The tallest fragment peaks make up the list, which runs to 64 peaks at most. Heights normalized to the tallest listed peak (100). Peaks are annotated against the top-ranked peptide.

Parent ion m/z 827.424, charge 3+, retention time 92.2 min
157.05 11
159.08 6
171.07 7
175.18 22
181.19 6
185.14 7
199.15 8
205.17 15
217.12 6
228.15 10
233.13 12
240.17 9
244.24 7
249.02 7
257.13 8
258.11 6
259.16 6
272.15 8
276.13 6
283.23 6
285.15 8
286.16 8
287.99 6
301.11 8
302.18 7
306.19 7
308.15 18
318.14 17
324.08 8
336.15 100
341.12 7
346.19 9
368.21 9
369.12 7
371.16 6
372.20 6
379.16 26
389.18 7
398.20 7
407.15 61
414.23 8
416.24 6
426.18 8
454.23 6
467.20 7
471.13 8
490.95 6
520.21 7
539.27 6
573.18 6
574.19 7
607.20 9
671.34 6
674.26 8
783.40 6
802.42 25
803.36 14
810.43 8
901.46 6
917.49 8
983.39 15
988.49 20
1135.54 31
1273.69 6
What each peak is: 175.18 y1, 276.13 y2, 389.18 y3, 573.18 y5, 674.26 y6, 802.42 y7, 917.49 y8, 988.49 y9, 1135.54 y10, 336.15 b3, 407.15 b4, 520.21 b5, 607.20 b6, 157.05 y1-H2O, 371.16 y3-H2O, 372.20 y3-NH3, 318.14 b3-H2O, 171.07 a2, 308.15 a3, 803.36 y7 isotope
First choice: [Gln->pyro-Glu]-QSHAISTASGVGEHFADKTALITR (very high, 99%)
Mods: cyclisation to pyroglutamate on the N-terminus; Theoretical neutral mass: 2479.2456 Da; Explained intensity: 53%; Backbone bonds with an ion: 13 of 23; From protein: UDP-N-acetylmuramoyl-tripeptide--D-alanyl-D-alanine ligase (murF, P11880); Location: 393-416; Precursor neutral mass: 2479.250 Da

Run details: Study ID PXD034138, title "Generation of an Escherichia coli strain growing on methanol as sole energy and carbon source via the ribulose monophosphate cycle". The sample derives from Escherichia coli. The study compares the proteome of an ancestral methanol-dependent Escherichia coli strain (BW25113 ΔfrmA ΔtpiA expressing mdh, hps and phi) grown on methanol plus pyruvate with that of an evolved synthetic methylotroph grown on methanol alone. Five biological replicate cultures per strain were harvested at mid-exponential phase and analysed by label-free proteomics. Recorded for this sample: material: cells. The protein sample was treated with trypsin for digestion. Instrument used: Orbitrap Fusion Lumos. The fragment scans are low resolution (about ±0.5 m/z).